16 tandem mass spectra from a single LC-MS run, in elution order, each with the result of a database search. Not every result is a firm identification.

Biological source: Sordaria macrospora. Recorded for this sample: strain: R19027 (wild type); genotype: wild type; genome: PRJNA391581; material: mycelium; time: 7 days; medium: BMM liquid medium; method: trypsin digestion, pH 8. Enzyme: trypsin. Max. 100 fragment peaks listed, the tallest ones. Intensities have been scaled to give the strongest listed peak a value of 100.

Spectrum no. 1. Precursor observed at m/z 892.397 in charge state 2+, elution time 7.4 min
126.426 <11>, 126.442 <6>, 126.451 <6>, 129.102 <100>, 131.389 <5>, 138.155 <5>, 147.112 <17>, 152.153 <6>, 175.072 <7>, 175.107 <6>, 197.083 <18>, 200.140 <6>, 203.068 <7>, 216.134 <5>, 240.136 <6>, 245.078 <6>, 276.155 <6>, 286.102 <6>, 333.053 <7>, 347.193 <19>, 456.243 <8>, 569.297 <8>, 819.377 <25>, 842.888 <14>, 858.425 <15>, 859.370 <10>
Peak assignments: none made
Best candidate: unknown

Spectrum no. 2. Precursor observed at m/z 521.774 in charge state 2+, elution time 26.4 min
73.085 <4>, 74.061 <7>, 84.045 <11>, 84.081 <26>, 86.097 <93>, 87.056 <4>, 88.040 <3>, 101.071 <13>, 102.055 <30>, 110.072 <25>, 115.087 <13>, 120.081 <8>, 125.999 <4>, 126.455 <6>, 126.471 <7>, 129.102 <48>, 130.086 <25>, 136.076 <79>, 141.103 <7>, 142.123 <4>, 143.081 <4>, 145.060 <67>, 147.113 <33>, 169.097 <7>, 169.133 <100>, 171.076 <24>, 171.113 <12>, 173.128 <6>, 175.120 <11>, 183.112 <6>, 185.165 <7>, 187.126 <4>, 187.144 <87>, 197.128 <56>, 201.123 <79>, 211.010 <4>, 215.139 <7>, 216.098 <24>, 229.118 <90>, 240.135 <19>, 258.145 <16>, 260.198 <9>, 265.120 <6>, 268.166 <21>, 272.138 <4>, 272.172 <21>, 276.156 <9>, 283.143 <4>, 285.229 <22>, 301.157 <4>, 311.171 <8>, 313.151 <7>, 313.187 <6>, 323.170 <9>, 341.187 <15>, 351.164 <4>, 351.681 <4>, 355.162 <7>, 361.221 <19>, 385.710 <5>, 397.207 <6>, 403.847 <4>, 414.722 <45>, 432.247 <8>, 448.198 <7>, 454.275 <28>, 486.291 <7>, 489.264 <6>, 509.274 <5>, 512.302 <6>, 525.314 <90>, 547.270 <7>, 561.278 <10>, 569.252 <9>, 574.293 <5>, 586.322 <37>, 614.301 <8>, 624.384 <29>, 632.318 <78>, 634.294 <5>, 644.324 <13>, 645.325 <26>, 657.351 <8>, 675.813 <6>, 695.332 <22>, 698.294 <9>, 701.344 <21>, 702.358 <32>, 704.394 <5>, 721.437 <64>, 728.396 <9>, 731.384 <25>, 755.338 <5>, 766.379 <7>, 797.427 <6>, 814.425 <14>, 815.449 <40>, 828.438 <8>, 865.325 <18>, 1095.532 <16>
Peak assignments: none made
Best candidate: none found

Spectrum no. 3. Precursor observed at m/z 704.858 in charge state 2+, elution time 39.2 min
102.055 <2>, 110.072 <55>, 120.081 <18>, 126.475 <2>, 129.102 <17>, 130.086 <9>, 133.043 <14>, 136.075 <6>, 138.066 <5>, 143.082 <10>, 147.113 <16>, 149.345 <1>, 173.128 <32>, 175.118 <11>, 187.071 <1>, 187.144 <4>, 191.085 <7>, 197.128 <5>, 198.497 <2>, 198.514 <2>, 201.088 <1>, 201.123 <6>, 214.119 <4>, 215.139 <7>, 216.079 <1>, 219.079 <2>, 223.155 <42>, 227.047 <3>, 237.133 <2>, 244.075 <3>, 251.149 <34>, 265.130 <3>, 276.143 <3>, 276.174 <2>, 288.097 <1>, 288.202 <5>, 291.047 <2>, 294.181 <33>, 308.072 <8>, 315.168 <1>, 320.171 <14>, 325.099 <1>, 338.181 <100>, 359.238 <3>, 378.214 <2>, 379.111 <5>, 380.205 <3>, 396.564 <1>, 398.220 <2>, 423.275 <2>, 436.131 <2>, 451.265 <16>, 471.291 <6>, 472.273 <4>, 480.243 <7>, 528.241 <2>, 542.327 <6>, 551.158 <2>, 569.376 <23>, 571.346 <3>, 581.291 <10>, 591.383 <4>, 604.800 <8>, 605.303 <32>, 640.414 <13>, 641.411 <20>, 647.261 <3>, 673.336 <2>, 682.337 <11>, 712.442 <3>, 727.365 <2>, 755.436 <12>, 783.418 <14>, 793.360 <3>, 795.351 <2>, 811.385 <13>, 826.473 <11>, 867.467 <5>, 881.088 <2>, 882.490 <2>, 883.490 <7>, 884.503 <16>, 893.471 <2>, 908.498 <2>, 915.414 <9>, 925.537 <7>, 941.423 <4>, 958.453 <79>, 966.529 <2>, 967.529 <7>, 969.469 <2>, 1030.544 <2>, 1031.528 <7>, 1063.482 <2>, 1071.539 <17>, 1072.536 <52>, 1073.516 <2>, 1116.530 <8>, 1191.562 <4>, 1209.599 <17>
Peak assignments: none made
Best candidate: unidentified

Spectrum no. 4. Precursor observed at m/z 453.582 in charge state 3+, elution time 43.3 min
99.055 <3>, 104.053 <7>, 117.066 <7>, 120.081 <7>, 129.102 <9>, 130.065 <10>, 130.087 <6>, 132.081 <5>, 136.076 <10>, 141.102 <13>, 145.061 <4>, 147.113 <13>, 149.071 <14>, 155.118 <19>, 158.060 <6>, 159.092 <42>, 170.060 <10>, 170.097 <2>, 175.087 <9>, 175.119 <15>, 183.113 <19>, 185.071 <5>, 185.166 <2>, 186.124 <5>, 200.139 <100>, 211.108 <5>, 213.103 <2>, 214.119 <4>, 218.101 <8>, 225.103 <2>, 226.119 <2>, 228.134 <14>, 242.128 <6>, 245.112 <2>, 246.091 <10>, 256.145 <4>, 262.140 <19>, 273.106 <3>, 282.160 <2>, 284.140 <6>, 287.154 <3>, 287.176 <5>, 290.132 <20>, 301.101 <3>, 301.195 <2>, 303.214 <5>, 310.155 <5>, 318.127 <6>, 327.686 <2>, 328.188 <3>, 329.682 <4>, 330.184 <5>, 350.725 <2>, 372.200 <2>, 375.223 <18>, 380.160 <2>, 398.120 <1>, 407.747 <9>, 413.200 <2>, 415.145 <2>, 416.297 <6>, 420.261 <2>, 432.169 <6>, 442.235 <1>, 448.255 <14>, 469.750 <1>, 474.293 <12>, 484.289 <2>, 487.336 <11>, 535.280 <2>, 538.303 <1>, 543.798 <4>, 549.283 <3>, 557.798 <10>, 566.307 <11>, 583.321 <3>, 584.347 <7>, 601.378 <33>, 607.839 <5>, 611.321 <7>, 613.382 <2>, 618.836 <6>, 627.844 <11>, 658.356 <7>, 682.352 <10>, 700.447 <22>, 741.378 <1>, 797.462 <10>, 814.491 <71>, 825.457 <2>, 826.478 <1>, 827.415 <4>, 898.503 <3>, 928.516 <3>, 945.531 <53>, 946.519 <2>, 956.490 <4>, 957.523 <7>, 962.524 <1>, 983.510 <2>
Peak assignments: none made
Best candidate: unknown

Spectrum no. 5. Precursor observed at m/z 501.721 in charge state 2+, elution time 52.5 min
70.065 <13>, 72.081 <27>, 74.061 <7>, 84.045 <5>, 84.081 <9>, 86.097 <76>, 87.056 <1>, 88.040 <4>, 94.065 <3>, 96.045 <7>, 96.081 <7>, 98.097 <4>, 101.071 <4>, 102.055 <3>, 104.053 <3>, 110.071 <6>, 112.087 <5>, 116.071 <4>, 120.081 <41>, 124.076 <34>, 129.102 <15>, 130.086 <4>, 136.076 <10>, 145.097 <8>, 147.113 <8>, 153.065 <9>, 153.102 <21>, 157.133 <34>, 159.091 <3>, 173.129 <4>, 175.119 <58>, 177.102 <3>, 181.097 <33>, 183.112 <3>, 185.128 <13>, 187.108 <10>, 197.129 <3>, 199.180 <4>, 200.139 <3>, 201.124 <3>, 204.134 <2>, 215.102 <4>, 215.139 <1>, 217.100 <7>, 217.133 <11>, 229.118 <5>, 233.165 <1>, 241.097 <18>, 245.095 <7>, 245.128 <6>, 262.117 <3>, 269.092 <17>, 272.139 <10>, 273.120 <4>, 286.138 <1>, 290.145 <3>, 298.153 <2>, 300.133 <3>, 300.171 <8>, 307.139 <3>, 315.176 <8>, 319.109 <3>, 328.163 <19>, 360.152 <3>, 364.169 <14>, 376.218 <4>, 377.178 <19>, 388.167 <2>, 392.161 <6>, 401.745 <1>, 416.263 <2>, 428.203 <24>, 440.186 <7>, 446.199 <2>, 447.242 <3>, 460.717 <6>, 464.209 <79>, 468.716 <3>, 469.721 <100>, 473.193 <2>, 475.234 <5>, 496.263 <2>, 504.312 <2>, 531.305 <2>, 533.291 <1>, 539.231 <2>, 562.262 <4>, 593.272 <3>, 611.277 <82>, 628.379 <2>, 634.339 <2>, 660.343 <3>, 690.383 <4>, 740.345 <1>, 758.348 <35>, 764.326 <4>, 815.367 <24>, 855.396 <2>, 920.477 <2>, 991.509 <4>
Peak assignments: none made
Best candidate: unidentified

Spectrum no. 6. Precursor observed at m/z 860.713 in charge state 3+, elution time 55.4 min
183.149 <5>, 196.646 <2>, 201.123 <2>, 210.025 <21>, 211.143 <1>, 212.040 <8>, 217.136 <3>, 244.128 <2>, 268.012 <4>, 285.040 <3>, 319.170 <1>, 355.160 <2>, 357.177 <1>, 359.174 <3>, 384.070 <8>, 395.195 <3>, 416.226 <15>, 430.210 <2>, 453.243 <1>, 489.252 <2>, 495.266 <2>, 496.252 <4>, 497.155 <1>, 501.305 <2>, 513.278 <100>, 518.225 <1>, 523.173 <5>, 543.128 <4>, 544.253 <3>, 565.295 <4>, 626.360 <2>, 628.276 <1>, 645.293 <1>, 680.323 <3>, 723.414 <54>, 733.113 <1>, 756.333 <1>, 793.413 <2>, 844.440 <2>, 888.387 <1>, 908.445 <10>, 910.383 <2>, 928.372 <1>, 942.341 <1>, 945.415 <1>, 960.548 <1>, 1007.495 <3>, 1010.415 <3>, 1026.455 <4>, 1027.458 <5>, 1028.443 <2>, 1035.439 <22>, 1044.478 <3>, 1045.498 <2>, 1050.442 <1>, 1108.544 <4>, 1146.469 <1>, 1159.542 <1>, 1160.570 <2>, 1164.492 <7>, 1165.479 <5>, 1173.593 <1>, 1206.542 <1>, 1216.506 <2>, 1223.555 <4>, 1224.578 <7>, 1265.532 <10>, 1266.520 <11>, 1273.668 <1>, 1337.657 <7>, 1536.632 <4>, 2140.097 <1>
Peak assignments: none made
Best candidate: not identified

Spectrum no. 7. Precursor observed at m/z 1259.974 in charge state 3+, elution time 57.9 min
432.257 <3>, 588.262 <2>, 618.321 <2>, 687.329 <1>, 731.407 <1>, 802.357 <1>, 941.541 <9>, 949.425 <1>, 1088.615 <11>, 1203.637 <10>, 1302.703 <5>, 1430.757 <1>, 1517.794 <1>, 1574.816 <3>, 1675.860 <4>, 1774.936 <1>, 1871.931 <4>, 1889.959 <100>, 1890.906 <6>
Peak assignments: none made
Best candidate: no confident match

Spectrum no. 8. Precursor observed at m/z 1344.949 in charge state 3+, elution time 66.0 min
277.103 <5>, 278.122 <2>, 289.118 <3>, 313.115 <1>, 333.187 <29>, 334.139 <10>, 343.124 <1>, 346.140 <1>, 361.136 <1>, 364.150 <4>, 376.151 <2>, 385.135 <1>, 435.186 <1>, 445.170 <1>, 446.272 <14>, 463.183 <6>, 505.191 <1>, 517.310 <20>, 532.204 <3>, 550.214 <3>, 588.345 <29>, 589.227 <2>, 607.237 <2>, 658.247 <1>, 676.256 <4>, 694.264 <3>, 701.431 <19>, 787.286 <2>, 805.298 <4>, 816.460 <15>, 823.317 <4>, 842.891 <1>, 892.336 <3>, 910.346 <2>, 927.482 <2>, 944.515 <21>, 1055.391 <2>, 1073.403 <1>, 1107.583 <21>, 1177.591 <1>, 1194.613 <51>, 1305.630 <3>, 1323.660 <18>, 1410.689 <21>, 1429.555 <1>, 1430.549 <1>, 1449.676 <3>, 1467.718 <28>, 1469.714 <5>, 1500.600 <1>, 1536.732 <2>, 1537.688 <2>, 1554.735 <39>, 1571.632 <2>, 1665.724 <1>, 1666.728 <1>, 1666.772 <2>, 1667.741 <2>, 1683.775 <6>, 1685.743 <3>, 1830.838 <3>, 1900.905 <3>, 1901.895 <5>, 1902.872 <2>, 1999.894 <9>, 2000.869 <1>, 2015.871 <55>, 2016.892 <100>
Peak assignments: none made
Best candidate: unknown

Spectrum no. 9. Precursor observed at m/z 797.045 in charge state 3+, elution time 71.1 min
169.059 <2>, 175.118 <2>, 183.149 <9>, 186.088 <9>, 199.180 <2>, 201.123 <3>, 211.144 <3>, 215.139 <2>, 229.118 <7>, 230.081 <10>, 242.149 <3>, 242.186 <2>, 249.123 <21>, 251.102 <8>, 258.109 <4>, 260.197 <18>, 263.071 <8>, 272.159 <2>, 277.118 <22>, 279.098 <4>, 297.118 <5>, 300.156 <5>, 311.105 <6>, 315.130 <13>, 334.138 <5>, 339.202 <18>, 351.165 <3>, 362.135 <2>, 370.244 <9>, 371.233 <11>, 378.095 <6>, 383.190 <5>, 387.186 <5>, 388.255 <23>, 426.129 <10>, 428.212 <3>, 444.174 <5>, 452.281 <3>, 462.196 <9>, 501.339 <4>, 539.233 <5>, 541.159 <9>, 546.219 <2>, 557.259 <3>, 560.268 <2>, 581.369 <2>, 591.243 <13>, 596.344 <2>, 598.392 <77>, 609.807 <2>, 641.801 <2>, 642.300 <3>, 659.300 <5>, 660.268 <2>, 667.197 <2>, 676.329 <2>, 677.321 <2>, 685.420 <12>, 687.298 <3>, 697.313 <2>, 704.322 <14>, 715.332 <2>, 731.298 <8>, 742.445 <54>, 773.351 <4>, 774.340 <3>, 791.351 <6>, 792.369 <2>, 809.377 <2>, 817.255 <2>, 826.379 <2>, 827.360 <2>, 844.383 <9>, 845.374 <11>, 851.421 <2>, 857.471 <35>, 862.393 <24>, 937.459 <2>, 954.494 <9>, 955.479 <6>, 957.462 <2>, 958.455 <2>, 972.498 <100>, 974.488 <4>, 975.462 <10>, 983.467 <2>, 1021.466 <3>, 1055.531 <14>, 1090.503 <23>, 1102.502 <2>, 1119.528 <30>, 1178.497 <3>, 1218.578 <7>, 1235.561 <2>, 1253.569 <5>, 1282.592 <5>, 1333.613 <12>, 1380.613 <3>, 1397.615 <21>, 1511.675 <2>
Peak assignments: none made
Best candidate: none found

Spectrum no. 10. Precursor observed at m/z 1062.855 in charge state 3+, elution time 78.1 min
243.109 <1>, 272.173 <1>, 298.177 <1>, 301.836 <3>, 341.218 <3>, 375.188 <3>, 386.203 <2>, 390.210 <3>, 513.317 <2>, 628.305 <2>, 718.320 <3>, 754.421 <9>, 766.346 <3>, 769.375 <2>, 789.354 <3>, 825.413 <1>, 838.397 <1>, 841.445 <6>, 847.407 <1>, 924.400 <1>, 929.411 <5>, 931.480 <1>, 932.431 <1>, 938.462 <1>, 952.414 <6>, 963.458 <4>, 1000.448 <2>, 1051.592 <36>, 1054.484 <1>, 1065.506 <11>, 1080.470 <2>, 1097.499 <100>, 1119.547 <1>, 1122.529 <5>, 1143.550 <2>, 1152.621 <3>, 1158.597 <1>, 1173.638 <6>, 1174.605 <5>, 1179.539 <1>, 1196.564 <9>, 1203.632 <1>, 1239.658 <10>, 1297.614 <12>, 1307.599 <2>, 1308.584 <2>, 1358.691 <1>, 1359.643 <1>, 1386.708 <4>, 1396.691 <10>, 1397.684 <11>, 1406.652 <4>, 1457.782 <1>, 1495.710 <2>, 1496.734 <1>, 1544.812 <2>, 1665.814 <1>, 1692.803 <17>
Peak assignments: none made
Best candidate: unknown
Some peaks fit a peptide that may have been co-isolated: MRETAEAYLGGQVTNAVVTVPAYFNDSQR (3+), giving y3 390.21, b6 718.32, y6 766.35, b7 789.35, y7 929.41, b8 952.41, y8 1000.45, b9 1065.51, y9 1097.50, b10 1122.53, b11 1179.54, y10 1196.56, y11 1297.61, b12 1307.60, y12 1396.69, b16 1692.80

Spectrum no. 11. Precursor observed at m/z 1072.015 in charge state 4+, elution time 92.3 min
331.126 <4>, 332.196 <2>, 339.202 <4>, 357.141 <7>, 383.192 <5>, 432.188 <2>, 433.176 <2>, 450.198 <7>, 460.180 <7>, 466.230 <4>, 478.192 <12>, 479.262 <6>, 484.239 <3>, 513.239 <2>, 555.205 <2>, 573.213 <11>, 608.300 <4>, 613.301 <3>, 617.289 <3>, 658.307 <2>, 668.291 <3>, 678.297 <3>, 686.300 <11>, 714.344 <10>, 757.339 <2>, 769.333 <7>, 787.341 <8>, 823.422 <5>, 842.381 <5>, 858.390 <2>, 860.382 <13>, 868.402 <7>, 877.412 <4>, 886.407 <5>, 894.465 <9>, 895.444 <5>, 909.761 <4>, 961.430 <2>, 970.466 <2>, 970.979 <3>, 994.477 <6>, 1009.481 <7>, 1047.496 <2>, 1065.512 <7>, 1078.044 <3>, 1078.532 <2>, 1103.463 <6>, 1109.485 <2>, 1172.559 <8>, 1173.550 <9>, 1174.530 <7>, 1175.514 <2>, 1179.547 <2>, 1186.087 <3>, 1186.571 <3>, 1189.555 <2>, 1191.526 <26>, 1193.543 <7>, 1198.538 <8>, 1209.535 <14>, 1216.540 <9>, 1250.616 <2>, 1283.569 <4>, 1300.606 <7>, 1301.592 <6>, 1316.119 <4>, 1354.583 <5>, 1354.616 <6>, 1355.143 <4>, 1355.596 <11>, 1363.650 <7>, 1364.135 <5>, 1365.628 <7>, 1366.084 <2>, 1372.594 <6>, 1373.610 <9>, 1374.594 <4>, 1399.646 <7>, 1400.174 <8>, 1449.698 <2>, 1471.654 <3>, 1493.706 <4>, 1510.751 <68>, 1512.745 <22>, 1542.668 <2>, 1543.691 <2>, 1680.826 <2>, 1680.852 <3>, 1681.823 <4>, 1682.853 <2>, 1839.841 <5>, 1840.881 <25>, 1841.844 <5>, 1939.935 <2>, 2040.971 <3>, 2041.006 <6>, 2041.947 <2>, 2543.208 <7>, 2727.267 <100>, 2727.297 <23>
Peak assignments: none made
Best candidate: not identified

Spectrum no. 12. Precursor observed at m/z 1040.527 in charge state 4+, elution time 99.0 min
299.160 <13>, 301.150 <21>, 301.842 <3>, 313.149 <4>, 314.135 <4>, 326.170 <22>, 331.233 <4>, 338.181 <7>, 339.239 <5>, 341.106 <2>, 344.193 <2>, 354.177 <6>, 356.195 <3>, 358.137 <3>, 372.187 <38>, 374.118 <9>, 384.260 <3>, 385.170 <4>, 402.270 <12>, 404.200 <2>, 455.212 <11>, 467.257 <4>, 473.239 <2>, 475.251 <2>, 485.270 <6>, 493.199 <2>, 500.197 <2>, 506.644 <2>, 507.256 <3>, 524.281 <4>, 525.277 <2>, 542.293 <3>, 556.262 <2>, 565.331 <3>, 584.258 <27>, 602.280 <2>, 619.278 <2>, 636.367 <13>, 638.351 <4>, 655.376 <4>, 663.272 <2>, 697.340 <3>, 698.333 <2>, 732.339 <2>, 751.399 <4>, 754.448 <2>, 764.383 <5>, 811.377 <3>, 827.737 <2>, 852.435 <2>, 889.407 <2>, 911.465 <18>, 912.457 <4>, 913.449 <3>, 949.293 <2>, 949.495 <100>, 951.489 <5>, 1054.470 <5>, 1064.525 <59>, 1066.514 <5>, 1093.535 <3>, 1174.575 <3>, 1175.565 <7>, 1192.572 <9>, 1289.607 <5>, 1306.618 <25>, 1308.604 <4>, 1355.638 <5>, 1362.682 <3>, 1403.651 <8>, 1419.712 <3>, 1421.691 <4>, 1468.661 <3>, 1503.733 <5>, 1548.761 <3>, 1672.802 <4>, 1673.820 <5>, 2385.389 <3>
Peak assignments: none made
Best candidate: no reliable match

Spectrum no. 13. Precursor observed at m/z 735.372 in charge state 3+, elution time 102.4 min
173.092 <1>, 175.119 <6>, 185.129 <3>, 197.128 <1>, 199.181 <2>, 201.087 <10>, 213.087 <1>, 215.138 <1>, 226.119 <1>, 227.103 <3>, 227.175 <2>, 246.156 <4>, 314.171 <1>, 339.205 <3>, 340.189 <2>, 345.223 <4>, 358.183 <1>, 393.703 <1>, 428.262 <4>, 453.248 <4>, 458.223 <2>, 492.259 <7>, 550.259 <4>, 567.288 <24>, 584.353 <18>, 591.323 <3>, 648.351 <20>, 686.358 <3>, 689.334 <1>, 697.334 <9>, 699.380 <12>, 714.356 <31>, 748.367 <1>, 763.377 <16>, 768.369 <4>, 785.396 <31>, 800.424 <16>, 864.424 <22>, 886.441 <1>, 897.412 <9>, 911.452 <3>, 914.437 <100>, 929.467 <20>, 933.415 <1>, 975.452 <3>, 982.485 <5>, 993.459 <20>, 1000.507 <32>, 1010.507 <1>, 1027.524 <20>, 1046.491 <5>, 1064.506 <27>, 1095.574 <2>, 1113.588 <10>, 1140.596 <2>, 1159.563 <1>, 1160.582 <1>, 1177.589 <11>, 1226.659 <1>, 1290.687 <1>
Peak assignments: none made
Best candidate: no reliable match

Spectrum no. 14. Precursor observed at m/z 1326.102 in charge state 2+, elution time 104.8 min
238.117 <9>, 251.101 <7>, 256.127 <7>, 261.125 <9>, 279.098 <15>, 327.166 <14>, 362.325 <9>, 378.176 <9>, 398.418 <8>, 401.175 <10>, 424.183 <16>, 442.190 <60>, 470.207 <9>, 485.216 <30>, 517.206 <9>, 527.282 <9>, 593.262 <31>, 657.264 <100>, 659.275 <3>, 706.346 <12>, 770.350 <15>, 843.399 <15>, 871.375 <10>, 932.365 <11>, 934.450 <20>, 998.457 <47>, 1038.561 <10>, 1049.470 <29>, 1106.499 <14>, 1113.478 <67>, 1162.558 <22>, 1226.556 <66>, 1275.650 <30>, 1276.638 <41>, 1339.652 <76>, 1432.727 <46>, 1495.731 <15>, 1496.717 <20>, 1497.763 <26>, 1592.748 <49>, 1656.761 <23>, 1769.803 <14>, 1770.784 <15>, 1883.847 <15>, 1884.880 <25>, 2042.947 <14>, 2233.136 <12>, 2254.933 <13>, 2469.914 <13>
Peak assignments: none made
Best candidate: none found

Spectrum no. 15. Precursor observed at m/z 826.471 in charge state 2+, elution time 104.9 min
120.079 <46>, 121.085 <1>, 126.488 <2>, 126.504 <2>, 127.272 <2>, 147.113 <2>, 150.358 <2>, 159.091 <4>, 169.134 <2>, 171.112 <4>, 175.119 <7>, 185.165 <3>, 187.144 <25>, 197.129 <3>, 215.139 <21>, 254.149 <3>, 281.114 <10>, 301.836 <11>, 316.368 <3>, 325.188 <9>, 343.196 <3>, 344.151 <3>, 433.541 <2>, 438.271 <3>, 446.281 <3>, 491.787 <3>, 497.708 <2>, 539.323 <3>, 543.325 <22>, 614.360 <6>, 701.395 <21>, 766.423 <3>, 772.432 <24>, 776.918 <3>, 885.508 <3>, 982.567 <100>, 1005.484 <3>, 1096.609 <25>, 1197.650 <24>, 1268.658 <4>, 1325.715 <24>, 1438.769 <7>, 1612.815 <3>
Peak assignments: none made
Best candidate: no confident match
Some peaks fit a peptide that may have been co-isolated: TILGATNPLASAPGTIR (2+), giving y1 175.12, b2 215.14, y5 543.33, y6 614.36, y7 701.40, y8 772.43, y10 982.57, y11 1096.61, y14 1325.72

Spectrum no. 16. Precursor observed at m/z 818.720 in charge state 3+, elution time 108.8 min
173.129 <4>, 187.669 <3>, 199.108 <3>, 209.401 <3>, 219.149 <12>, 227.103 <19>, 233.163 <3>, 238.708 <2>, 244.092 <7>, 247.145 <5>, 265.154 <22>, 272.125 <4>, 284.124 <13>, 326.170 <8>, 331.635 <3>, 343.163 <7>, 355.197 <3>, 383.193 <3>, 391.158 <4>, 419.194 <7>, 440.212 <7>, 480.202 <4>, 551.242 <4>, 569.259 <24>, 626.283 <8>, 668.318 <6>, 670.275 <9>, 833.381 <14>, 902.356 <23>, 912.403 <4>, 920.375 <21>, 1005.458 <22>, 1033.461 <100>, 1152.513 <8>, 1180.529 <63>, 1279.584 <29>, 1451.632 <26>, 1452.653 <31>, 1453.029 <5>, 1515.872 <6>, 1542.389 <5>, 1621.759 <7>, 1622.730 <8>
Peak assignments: none made
Best candidate: no confident match